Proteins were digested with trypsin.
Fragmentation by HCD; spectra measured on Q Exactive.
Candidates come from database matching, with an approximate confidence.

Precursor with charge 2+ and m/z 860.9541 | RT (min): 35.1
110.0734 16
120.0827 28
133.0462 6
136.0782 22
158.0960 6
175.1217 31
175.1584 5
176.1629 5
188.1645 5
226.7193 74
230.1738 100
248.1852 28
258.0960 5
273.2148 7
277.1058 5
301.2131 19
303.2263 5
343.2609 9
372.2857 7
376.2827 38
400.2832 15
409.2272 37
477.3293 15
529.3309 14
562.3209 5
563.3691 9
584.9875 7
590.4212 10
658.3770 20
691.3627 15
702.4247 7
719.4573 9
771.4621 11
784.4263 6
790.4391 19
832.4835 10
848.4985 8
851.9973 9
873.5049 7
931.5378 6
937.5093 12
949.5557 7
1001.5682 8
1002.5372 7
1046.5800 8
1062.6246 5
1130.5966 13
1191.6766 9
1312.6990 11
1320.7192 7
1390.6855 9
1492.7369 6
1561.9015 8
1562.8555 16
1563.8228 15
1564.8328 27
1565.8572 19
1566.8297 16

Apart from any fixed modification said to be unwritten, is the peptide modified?
Yes, it carries a TMT 6/10/11-plex tag on the N-terminus.

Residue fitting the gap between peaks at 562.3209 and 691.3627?
The difference is 129.0418, which corresponds to glutamate (E), residue mass 129.0426.

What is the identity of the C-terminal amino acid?
R (arginine).

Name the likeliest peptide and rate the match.
[+229.1629]-TSGSEVFLFDYAR - firm, 99%

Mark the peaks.
ion	m/z
imm(F)	120.0827
imm(Y)	136.0782
y1-NH3	158.0960
y1	175.1217
intact tag	230.1738
a1	303.2263
y3	409.2272
b4	562.3209
b5	691.3627
y6	784.4263
b6	790.4391
b7	937.5093
b10	1312.6990
y12	1390.6855

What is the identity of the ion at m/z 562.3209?
m/z 562.3209 corresponds to b4, i.e. the first 4 residues (TSGS), charge 1+.

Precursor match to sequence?
The calculated value is m/z 860.9408, and the resulting error is +15.4 ppm.